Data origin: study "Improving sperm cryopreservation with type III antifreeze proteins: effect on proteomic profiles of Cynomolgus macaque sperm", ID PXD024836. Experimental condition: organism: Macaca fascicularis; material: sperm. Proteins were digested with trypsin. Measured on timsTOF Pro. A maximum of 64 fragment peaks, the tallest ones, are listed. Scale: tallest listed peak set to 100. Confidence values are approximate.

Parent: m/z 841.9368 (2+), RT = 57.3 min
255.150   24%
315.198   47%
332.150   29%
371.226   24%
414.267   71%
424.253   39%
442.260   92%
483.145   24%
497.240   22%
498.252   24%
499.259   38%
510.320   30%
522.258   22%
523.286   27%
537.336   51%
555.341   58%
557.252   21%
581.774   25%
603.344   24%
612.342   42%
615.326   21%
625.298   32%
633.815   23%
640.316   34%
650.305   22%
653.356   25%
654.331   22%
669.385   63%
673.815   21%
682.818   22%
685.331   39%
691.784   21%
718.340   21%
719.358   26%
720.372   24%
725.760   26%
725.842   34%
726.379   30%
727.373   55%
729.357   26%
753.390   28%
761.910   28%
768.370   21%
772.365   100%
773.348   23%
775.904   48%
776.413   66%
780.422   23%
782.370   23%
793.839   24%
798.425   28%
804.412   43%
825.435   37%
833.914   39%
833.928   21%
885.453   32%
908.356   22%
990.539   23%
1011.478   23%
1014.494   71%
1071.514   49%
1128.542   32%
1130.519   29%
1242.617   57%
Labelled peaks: 497.240 is y_4 | 625.298 is y_5 | 772.365 is y_6 | 885.453 is y_7 | 1014.494 is y_8 | 1128.542 is y_9 | 442.260 is b_5 | 555.341 is b_6 | 669.385 is b_7 | 798.425 is b_8 | 726.379 is b_13(2+) | 775.904 is b_14(2+) | 424.253 is b_5-H2O | 537.336 is b_6-H2O | 780.422 is b_8-H2O | 414.267 is a_5
Possible sequences:
- LTGAVINEIFQHQVN: confident
Mods: none
Elemental formula: C75H119N21O23
Calculated monoisotopic mass: 1681.8788 Da
Mass error: -11.7 ppm
Measured neutral mass: 1681.859 Da
Peptide ends: one end was not made by the enzyme
Stretches of unproven order: L1-V5, H12-Q13